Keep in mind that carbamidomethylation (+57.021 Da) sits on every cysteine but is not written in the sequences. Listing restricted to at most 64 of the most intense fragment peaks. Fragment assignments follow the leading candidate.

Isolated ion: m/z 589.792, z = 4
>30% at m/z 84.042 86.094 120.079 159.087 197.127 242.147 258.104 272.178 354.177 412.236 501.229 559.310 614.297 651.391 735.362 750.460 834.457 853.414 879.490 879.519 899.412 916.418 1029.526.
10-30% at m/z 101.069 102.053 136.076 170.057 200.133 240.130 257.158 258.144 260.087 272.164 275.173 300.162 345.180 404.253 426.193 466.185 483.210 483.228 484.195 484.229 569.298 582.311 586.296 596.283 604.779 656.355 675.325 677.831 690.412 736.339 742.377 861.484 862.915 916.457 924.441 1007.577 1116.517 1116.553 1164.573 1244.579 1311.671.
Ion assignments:
y2 +QK 275.173
y3 +H 412.236
y7 916.418
y8 +L 1029.526
y9 +S 1116.553
y10 +Q 1244.579
b2 +QL 242.147
b5 +SDG 501.229
b7 +IQ 742.377
y2-NH3 258.144
y7-NH3 899.412
y10-NH3 2+ 614.297
y11-H2O 2+ 677.831
y14-H2O 2+ 862.915
b4-H2O 426.193
b5-H2O 483.228
b5-NH3 484.195
b8-H2O 853.414
a1 101.069
int. SDG 260.087
Imm-L/I 86.094
Imm-F 120.079
Assignment: QLSDGIQELQQSLNQDFHQK - highly likely, 90%
Modifications: none | Molecular formula: C100H158N30O36 | Matched intensity: 36% | Bond coverage: 9 of 19 | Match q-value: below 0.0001 | Source protein: Kinetochore protein Nuf2 (NUF2, Q9BZD4) | Organism: Homo sapiens | Residues the ladder does not order: Q1-L2, S3-G5, I6-Q7, E8-Q10, N14-F17, Q19-K20

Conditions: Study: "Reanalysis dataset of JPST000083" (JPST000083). Material from Homo sapiens was analysed. The sample: strain: 414C2 induced pluripotent stem cell line; material: cells. Cleaved with trypsin. Measured on TripleTOF 5600.